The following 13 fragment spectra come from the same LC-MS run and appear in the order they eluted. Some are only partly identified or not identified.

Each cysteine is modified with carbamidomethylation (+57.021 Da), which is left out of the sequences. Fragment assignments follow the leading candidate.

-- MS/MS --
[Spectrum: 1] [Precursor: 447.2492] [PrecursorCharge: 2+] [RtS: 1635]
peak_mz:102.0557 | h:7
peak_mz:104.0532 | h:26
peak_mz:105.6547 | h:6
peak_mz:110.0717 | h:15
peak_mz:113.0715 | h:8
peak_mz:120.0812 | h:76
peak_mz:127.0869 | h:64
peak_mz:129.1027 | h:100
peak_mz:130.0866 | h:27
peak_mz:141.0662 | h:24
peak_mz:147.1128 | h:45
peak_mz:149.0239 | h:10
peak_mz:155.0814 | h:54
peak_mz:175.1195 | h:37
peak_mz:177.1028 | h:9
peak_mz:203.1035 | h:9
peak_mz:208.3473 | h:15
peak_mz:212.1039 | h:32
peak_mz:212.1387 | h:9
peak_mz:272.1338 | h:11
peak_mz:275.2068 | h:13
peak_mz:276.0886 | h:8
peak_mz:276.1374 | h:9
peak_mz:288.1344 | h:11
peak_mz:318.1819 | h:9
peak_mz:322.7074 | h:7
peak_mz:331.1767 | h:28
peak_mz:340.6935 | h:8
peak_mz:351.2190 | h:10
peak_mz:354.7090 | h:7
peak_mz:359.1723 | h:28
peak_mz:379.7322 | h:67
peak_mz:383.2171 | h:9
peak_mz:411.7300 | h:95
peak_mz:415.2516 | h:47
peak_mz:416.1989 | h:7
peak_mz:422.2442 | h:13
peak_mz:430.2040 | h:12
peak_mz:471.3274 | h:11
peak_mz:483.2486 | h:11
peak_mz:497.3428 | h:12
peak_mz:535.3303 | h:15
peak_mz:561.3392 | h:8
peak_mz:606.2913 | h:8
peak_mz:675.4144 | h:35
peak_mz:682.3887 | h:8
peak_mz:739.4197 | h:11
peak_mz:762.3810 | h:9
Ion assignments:
| m/z | ion |
|---|---|
| 104.0532 | M immonium |
| 120.0812 | F immonium |
| 127.0869 | a2 |
| 129.1027 | y1-18 |
| 130.0866 | y1-17 |
| 147.1128 | y1 |
| 155.0814 | b2 |
| 212.1039 | b3 |
| 275.2068 | y2 |
| 318.1819 | internal GFL |
| 331.1767 | a4 |
| 359.1723 | b4 |
| 415.2516 | prec-64^2 |
| 422.2442 | y3 |
| 471.3274 | y4-64 |
| 535.3303 | y4 |
| 682.3887 | y5 |
| 739.4197 | y6 |
ID: (+26)-AGGFLM(ox)KK - 0.70 or anything else - 0.30

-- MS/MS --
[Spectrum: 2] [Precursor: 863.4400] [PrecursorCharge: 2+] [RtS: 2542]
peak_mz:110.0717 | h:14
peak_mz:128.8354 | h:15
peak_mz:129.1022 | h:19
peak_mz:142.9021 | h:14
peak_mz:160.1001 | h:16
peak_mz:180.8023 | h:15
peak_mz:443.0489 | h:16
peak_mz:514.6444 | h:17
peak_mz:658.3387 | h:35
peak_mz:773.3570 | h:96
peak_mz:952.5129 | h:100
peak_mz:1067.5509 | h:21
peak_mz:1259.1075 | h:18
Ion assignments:
| m/z | ion |
|---|---|
| 658.3387 | b5 |
| 773.3570 | b6 |
| 952.5129 | y9 |
| 1067.5509 | y10 |
ID: LRLCDDGPQLPTSPR via the M+1 peak - 0.60 or anything else - 0.40

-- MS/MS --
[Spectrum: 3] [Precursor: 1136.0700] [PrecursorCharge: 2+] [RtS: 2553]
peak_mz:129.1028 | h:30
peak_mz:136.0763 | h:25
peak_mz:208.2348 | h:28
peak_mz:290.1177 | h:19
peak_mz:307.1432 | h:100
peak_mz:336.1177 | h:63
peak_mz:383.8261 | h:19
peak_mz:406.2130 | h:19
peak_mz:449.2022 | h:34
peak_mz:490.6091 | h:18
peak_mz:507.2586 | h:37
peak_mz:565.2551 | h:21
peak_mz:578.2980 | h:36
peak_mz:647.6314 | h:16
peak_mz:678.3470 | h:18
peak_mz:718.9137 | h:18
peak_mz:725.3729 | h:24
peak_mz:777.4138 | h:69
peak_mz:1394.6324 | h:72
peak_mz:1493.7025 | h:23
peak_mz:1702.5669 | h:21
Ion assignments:
| m/z | ion |
|---|---|
| 129.1028 | y1-18 |
| 136.0763 | Y immonium |
| 290.1177 | y2-17 |
| 307.1432 | y2 |
| 336.1177 | internal DGY |
| 406.2130 | y3 |
| 449.2022 | internal DGYI |
| 507.2586 | y4 |
| 565.2551 | b5 |
| 578.2980 | y5 |
| 678.3470 | b6 |
| 725.3729 | y6 |
| 777.4138 | b7 |
| 1394.6324 | y13 |
| 1493.7025 | y14 |
ID: TKDGYIVVGAGNNQQFATVCK via the M+1 peak - 0.90

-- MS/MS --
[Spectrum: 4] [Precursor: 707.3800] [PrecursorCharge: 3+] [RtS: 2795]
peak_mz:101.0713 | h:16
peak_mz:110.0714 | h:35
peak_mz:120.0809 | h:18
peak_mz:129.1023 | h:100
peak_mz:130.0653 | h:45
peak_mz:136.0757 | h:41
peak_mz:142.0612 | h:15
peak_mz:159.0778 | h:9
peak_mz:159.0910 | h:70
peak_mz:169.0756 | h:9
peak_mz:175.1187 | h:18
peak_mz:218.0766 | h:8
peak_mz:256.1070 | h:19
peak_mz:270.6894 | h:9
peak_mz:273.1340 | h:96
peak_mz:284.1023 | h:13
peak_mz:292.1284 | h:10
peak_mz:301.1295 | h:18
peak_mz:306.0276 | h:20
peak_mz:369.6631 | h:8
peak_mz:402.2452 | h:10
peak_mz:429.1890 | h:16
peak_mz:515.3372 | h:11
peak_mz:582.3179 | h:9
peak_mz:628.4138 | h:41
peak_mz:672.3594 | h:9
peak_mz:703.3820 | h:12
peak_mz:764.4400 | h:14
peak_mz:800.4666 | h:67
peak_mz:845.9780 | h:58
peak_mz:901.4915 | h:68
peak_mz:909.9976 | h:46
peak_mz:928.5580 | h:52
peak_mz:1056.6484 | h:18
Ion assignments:
| m/z | ion |
|---|---|
| 101.0713 | Q immonium |
| 136.0757 | Y immonium |
| 159.0910 | W immonium |
| 175.1187 | y1 |
| 273.1340 | a2 |
| 284.1023 | b2-17 |
| 292.1284 | internal QY |
| 301.1295 | b2 |
| 402.2452 | y3 |
| 429.1890 | b3 |
| 515.3372 | y4 |
| 628.4138 | y5 |
| 764.4400 | y13^2 |
| 800.4666 | y7 |
| 845.9780 | y14^2 |
| 901.4915 | y15-17^2 |
| 909.9976 | y15^2 |
| 928.5580 | y8 |
| 1056.6484 | y9 |
ID: NWQYQETIKKGDLLLNR via the M+1 peak - 0.99

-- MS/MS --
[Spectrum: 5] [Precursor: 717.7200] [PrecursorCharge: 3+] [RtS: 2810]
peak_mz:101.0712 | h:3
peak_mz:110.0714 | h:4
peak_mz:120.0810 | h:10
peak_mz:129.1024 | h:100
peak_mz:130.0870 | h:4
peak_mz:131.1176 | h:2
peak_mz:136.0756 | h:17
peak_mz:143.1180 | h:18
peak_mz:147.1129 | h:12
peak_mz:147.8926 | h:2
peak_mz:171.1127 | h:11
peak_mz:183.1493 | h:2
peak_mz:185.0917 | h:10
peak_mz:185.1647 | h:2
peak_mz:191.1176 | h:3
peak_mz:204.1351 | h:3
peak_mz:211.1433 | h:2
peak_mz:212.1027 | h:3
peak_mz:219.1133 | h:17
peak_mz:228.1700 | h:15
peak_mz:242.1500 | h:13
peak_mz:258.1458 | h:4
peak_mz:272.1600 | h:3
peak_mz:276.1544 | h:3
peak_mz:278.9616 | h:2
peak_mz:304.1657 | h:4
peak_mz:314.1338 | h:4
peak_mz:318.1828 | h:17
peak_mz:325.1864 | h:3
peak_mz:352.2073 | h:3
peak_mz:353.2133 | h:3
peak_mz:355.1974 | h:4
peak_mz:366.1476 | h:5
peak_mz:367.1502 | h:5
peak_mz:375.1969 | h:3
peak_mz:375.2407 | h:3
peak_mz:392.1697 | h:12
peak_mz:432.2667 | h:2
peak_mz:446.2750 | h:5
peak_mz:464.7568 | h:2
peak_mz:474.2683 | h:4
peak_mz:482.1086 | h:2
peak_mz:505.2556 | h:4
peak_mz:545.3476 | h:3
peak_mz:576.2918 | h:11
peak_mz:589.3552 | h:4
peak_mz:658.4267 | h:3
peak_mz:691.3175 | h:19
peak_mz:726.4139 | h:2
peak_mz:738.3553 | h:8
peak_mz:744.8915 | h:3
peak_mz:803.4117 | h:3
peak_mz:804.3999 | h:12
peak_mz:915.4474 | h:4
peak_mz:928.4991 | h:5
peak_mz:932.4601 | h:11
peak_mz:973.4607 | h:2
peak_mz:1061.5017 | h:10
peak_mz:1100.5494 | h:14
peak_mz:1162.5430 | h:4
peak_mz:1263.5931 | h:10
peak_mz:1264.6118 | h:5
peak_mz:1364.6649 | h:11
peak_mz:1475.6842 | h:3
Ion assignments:
| m/z | ion |
|---|---|
| 101.0712 | Q immonium |
| 110.0714 | H immonium |
| 120.0810 | F immonium |
| 129.1024 | y1-18 |
| 130.0870 | y1-17 |
| 136.0756 | Y immonium |
| 147.1129 | y1 |
| 211.1433 | b2-17 |
| 228.1700 | b2 |
| 258.1458 | y2-18 |
| 276.1544 | y2 |
| 318.1828 | internal FAV |
| 355.1974 | y6-17^2 |
| 375.2407 | b3 |
| 446.2750 | b4 |
| 464.7568 | y8^2 |
| 545.3476 | b5 |
| 589.3552 | y5 |
| 658.4267 | b6 |
| 726.4139 | y6 |
| 738.3553 | y13-17^2 |
| 803.4117 | y14^2 |
| 928.4991 | y8 |
| 1100.5494 | y10 |
| 1364.6649 | y12 |
| 1475.6842 | y13-17 |
ID: VKFAVLQTYGDTTHTLVEK via the M+1 peak - 0.98

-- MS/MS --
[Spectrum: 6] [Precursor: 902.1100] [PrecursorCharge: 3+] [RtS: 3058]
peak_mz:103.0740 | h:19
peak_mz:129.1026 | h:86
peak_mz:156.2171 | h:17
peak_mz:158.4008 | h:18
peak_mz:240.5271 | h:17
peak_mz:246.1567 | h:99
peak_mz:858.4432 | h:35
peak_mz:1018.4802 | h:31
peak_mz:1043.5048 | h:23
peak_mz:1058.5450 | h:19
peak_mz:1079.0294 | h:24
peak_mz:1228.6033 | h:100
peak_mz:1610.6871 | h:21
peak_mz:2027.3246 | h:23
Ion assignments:
| m/z | ion |
|---|---|
| 246.1567 | y2 |
| 858.4432 | y8 |
| 1018.4802 | y9 |
| 1043.5048 | y20^2 |
| 1079.0294 | y21^2 |
| 1228.6033 | y11 |
ID: SKMEAAGFTISGASHPICPVMLGDAR via the M+1 peak - 0.60 or anything else - 0.40

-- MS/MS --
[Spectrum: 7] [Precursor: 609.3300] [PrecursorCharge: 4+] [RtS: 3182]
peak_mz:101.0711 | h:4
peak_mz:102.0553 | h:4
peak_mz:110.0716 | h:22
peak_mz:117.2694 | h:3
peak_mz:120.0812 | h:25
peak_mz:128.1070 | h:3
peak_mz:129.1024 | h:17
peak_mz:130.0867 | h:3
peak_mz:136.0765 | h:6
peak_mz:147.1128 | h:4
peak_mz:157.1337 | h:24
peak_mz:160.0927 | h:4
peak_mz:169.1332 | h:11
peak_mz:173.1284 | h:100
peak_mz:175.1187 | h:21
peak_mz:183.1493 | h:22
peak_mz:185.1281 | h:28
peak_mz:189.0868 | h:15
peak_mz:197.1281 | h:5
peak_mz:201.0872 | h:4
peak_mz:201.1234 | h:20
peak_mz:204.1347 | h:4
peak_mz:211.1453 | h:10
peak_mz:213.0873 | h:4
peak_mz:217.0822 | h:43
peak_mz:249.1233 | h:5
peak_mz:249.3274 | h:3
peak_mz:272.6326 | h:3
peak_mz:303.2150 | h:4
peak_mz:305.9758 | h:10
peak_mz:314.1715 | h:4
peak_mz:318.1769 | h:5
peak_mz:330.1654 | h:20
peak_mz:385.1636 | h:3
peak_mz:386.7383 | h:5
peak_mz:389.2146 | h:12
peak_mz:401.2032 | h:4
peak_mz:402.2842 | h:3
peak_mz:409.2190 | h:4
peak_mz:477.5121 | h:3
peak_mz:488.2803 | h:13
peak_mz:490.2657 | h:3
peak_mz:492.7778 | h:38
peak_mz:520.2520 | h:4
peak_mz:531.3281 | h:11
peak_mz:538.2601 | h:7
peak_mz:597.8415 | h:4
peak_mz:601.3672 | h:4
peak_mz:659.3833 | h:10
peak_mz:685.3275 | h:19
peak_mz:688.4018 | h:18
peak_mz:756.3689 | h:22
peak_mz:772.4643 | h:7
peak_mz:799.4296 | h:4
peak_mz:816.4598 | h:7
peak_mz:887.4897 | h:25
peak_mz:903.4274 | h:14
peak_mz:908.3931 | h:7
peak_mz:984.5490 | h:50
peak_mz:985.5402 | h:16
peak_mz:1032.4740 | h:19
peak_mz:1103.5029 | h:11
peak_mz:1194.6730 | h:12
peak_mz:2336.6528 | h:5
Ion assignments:
| m/z | ion |
|---|---|
| 101.0711 | Q immonium |
| 102.0553 | E immonium |
| 110.0716 | H immonium |
| 173.1284 | a2 |
| 175.1187 | y1 |
| 183.1493 | internal LP-28 |
| 201.1234 | b2 |
| 211.1453 | internal LP |
| 213.0873 | internal PD |
| 303.2150 | y2 |
| 330.1654 | b3 |
| 386.7383 | y6^2 |
| 402.2842 | y3 |
| 492.7778 | y8^2 |
| 531.3281 | y4 |
| 597.8415 | y10^2 |
| 659.3833 | y5 |
| 772.4643 | y6 |
| 887.4897 | y7 |
| 984.5490 | y8 |
| 1194.6730 | y10 |
ID: SLEECLEKHLPLPDLQEVKR via the M+1 peak - 0.99

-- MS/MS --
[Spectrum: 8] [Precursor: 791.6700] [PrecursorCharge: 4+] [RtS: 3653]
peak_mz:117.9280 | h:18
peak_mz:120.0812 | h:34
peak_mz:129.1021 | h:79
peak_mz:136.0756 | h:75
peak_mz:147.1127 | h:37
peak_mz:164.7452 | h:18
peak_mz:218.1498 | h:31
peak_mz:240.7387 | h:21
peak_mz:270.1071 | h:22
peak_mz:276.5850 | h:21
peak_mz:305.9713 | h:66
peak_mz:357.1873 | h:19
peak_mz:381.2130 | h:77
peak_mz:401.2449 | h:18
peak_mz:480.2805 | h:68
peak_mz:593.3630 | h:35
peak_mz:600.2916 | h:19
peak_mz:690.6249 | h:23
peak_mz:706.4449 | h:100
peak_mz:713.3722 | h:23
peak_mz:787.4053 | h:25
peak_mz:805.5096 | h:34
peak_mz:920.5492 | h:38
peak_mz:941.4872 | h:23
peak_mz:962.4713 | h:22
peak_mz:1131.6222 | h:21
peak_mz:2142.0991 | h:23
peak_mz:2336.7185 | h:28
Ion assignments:
| m/z | ion |
|---|---|
| 120.0812 | F immonium |
| 129.1021 | y1-18 |
| 136.0756 | Y immonium |
| 147.1127 | y1 |
| 218.1498 | y2 |
| 270.1071 | internal GPD |
| 357.1873 | b6^2 |
| 381.2130 | y3 |
| 480.2805 | y4 |
| 593.3630 | y5 |
| 600.2916 | b5 |
| 706.4449 | y6 |
| 713.3722 | b6 |
| 787.4053 | b13^2 |
| 805.5096 | y7 |
| 920.5492 | y8 |
| 941.4872 | b8 |
ID: KGNHYILN(deam)GNKFWITNGPDADVLIVYAK via the M+2 peak - 0.85 or anything else - 0.15

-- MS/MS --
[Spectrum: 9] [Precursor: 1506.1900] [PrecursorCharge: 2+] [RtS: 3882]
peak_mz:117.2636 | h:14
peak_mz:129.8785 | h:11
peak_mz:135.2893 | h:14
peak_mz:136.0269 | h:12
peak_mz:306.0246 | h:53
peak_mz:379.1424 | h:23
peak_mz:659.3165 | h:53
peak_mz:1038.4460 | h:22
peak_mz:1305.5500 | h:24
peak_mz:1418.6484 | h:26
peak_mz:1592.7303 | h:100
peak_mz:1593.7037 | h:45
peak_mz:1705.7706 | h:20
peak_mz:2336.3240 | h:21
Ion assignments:
| m/z | ion |
|---|---|
| 379.1424 | b3 |
| 659.3165 | y5 |
| 1038.4460 | y8 |
| 1305.5500 | b12 |
| 1418.6484 | b13 |
| 1592.7303 | y14 |
ID: CAFISQASATMHLPATIGDYTDFYSSR via the M+1 peak - 0.60 or anything else - 0.40

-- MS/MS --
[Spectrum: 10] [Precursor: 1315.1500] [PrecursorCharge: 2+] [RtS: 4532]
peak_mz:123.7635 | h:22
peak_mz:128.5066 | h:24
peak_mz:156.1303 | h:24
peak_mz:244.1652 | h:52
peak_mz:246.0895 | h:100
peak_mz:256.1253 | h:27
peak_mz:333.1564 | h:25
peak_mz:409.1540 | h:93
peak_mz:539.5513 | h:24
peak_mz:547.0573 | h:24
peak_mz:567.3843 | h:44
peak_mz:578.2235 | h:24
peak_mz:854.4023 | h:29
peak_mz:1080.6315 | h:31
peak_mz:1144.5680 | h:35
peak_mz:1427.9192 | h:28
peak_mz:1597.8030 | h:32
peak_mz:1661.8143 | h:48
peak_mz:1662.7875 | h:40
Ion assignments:
| m/z | ion |
|---|---|
| 244.1652 | y2 |
| 246.0895 | b2 |
| 333.1564 | internal GQF |
| 409.1540 | b3 |
| 567.3843 | y5 |
| 578.2235 | internal PAFM(ox)D |
| 1661.8143 | y15 |
ID: MNYIGQFLPGYEAPAFM(ox)DPLLPK via the M+1 peak - 0.75 or MNYIGQFLP(ox)GYEAPAFMDPLLPK via the M+1 peak - 0.15 or anything else - 0.10

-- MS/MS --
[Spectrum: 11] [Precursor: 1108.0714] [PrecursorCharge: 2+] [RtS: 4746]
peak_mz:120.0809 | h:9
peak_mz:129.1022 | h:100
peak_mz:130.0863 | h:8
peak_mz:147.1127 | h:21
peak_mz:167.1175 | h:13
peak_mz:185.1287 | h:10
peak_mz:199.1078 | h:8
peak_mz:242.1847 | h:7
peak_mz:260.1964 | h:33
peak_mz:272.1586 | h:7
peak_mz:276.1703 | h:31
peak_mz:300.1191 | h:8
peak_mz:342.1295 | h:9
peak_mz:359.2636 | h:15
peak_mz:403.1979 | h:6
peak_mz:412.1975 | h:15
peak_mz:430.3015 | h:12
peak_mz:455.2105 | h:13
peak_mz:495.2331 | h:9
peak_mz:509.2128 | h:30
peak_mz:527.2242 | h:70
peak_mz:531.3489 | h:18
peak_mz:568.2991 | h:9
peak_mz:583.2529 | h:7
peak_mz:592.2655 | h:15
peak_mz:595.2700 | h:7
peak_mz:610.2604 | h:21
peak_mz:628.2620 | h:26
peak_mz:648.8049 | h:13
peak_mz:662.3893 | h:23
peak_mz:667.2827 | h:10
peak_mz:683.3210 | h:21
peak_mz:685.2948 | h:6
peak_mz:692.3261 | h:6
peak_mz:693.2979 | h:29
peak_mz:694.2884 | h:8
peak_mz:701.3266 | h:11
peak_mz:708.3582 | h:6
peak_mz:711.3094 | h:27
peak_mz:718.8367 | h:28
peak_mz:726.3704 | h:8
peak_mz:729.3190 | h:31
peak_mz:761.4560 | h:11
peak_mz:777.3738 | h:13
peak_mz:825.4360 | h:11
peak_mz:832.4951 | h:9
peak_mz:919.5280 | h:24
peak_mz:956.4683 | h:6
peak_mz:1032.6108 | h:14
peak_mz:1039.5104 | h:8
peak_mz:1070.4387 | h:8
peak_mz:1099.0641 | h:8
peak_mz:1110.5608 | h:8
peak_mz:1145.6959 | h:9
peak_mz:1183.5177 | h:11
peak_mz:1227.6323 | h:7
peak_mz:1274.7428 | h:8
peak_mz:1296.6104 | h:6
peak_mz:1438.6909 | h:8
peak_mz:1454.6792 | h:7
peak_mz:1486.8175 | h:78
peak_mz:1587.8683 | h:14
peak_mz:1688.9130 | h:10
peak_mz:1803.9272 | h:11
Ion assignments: none made
ID: unidentified

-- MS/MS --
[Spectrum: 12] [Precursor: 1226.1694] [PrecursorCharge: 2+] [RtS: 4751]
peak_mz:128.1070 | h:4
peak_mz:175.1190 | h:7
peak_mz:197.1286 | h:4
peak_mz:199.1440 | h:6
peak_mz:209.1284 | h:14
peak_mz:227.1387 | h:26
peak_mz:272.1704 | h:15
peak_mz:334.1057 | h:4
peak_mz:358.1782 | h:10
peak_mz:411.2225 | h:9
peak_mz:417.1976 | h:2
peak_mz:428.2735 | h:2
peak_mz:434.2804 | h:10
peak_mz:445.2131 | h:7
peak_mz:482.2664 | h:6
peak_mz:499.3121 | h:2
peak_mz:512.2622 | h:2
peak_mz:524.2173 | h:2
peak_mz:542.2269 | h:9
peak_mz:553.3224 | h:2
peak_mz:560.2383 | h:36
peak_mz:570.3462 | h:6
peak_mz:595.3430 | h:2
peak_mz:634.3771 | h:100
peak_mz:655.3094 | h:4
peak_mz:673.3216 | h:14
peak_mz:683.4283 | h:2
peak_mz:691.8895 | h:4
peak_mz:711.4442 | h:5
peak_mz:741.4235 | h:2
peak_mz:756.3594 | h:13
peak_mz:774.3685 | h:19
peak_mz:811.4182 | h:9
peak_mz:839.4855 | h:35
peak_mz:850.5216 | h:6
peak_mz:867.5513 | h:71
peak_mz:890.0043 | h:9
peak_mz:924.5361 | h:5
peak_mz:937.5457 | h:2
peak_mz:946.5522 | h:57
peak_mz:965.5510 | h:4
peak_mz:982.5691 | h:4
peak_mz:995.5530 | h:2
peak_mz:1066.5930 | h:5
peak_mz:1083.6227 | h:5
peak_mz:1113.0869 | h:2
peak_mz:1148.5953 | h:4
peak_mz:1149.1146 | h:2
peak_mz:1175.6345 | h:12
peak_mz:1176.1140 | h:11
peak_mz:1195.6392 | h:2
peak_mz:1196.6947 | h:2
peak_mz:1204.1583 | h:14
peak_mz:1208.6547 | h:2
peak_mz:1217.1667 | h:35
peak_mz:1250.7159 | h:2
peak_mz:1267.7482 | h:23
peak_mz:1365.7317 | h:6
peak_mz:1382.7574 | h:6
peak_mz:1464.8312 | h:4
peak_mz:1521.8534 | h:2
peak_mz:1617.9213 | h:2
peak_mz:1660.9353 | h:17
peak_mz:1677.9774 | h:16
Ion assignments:
| m/z | ion |
|---|---|
| 128.1070 | a1 |
| 175.1190 | y1 |
| 197.1286 | internal PV |
| 199.1440 | a2 |
| 209.1284 | b2-18 |
| 227.1387 | b2 |
| 272.1704 | y2 |
| 334.1057 | internal MSD |
| 358.1782 | b3 |
| 411.2225 | internal PVVD |
| 417.1976 | internal SDLT |
| 428.2735 | y3 |
| 445.2131 | b4 |
| 499.3121 | y4 |
| 542.2269 | b5-18 |
| 553.3224 | y5-17 |
| 560.2383 | b5 |
| 570.3462 | y5 |
| 595.3430 | internal PVVDAI |
| 634.3771 | y12^2 |
| 655.3094 | b6-18 |
| 673.3216 | b6 |
| 683.4283 | y6 |
| 691.8895 | y13^2 |
| 741.4235 | y14^2 |
| 756.3594 | b7-18 |
| 774.3685 | b7 |
| 839.4855 | y16^2 |
| 850.5216 | y8-17 |
| 867.5513 | y8 |
| 890.0043 | y17^2 |
| 937.5457 | y18-18^2 |
| 946.5522 | y18^2 |
| 965.5510 | y9-17 |
| 982.5691 | y9 |
| 995.5530 | y19-17^2 |
| 1066.5930 | y10-17 |
| 1083.6227 | y10 |
| 1113.0869 | y21^2 |
| 1196.6947 | y11 |
| 1217.1667 | prec-18^2 |
| 1250.7159 | y12-17 |
| 1267.7482 | y12 |
| 1365.7317 | y13-17 |
| 1382.7574 | y13 |
| 1464.8312 | y14-17 |
| 1660.9353 | y16-17 |
| 1677.9774 | y16 |
ID: (ac)-LAMSDLTPVVDAITDALLAARPR - 0.85 or anything else - 0.15

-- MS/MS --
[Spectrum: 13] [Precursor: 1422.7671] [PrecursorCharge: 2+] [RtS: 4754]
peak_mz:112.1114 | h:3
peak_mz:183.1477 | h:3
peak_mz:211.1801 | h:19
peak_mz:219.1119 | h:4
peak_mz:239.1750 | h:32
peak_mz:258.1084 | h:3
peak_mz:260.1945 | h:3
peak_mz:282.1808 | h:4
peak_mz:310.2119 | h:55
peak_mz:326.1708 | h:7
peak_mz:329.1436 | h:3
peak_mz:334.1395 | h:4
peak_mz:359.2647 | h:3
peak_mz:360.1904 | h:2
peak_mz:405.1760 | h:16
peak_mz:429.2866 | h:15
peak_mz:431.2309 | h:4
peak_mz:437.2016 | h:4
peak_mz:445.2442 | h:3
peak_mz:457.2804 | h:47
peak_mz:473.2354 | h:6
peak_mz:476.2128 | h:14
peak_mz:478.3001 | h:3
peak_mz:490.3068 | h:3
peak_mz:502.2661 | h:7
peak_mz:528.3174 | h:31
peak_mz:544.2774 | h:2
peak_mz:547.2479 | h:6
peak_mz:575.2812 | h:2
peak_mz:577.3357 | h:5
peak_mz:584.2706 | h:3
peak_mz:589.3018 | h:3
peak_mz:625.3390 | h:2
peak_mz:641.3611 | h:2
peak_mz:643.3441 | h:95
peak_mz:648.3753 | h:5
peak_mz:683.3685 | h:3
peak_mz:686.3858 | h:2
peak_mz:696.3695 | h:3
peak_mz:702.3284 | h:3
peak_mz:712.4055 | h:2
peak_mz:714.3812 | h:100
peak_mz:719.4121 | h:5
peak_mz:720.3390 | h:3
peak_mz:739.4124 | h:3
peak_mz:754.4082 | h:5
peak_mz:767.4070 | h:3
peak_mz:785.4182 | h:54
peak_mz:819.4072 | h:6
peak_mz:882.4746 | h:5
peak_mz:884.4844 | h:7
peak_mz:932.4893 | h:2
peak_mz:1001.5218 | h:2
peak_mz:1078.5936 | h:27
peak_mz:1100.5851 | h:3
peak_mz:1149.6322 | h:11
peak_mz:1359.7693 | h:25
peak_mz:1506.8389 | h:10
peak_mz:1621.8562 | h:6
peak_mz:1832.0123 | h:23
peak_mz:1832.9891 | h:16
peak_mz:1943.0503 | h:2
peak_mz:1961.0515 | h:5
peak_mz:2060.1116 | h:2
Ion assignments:
| m/z | ion |
|---|---|
| 112.1114 | a1 |
| 211.1801 | a2 |
| 219.1119 | internal AF |
| 239.1750 | b2 |
| 258.1084 | internal ADA |
| 260.1945 | y2 |
| 282.1808 | internal PIA |
| 310.2119 | b3 |
| 326.1708 | internal VEP |
| 329.1436 | internal ADAA |
| 334.1395 | internal FAD |
| 359.2647 | y3 |
| 360.1904 | internal PVY |
| 405.1760 | internal AFAD |
| 429.2866 | a4 |
| 431.2309 | internal APVY |
| 457.2804 | b4 |
| 473.2354 | internal PIDF |
| 478.3001 | internal PIAPV |
| 490.3068 | y4 |
| 502.2661 | internal PVYAA |
| 528.3174 | b5 |
| 577.3357 | y5 |
| 589.3018 | internal PVYAAS |
| 625.3390 | b6-18 |
| 641.3611 | internal PIAPVY |
| 643.3441 | b6 |
| 648.3753 | y6 |
| 686.3858 | a7 |
| 696.3695 | b7-18 |
| 714.3812 | b7 |
| 719.4121 | y7 |
| 767.4070 | b8-18 |
| 785.4182 | b8 |
| 882.4746 | y8 |
| 884.4844 | b9 |
| 1078.5936 | y10 |
| 1149.6322 | y11 |
| 1359.7693 | y13 |
| 1506.8389 | y14 |
| 1621.8562 | y15 |
| 1832.0123 | y17 |
| 1961.0515 | y18 |
| 2060.1116 | y19 |
ID: (+26)-IVAFADAAVEPIDFPIAPVYAASMVLK - 0.90

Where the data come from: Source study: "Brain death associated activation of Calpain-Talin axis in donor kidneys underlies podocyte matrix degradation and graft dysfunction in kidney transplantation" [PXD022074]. Derived from Homo sapiens. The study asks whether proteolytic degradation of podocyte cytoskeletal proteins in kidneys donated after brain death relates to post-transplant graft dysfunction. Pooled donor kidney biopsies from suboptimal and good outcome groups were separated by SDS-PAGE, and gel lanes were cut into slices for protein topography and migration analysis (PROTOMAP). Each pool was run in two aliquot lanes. Sample conditions: run type: fraction series; material: kidney cortex biopsy, pooled; fraction: gel slice 15. The digest was prepared with trypsin. The spectra were recorded on Q Exactive HF.